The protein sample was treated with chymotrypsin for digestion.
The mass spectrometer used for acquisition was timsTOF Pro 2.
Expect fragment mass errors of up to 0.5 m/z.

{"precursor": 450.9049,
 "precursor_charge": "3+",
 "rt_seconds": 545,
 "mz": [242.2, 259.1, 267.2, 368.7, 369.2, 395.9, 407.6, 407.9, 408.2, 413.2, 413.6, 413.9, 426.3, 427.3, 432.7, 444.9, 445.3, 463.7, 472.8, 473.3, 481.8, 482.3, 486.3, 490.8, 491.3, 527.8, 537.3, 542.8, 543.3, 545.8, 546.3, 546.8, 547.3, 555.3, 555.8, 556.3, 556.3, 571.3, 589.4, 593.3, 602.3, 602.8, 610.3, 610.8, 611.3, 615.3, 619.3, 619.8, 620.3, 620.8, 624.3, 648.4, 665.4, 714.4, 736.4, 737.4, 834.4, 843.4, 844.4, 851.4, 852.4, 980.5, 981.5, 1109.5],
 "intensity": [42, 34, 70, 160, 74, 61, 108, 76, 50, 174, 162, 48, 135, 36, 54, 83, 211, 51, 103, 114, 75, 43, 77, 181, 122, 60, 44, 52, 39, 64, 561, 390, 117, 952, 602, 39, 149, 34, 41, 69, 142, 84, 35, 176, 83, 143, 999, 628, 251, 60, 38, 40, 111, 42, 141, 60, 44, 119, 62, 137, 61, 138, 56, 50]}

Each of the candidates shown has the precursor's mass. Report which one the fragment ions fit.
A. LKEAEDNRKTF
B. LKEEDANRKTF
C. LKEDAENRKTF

Choice B, LKEEDANRKTF. Number of matched b and y ions: 11 for A, 15 for B and 12 for C.

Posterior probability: 99%
What each peak is: 242.2 [b2], 267.2 [y2], 368.7 [y6²⁺], 413.2 [y10³⁺], 426.3 [y7²⁺], 445.3 [precursor-H2O³⁺], 481.8 [y8-H2O²⁺], 490.8 [y8²⁺], 542.8 [b9²⁺], 546.3 [y9-H2O²⁺], 555.3 [y9²⁺], 593.3 [b10²⁺], 610.3 [y10-H2O²⁺], 615.3 [b5], 619.3 [y10²⁺], 648.4 [y5-NH3], 665.4 [y5], 736.4 [y6], 737.4 [y6+i], 834.4 [y7-NH3], 851.4 [y7], 852.4 [y7+i], 980.5 [y8], 981.5 [y8+i], 1109.5 [y9]